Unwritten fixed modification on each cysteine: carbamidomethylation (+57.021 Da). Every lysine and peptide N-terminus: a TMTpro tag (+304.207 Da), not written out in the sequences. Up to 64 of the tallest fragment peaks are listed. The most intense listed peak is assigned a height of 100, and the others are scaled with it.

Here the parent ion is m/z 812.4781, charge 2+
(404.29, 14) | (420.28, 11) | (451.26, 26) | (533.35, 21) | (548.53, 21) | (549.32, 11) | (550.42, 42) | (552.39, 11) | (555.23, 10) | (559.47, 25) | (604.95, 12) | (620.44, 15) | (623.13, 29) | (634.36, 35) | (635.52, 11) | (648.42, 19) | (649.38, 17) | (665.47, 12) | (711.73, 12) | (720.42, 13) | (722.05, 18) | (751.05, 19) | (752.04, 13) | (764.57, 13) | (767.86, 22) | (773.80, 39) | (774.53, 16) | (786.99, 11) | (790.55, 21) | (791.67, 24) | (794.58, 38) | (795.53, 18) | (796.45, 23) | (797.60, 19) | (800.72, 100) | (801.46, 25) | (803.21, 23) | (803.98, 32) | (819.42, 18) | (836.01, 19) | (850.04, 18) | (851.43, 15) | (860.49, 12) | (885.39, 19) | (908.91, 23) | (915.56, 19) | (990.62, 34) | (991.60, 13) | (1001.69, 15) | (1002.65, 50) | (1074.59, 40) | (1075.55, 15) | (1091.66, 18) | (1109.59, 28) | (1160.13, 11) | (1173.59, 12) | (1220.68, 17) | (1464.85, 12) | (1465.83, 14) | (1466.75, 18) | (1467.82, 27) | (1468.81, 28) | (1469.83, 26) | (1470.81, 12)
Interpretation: VQ(deam)TPEVDVK (very high, 99%)
Modified residues: deamidation on Q2
Monoisotopic mass: 1622.9376 Da
Matched intensity: 26%
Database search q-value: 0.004
Assignments: 451.26 (y1) | 550.42 (y2) | 665.47 (y3) | 764.57 (y4) | 990.62 (y6) | 1091.66 (y7) | 1220.68 (y8) | 404.29 (b1) | 533.35 (b2) | 634.36 (b3) | 860.49 (b5) | 1074.59 (b7) | 1173.59 (b8) | 648.42 (y3-NH3) | 635.52 (b3 iso1) | 991.60 (y6 iso1) | 1075.55 (b7 iso1)

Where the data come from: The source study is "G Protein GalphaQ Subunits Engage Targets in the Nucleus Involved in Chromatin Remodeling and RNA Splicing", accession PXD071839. Taxonomy: Homo sapiens. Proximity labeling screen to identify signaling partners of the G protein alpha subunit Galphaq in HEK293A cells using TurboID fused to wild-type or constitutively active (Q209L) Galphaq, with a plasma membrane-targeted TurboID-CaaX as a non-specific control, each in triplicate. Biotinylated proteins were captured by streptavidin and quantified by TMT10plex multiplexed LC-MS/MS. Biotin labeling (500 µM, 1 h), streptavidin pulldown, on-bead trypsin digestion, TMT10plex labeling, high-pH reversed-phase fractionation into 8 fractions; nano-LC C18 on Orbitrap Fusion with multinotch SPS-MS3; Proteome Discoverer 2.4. Protein cleavage by trypsin. These are CID spectra acquired on Orbitrap Fusion. Fragment tolerance: 0.5 m/z.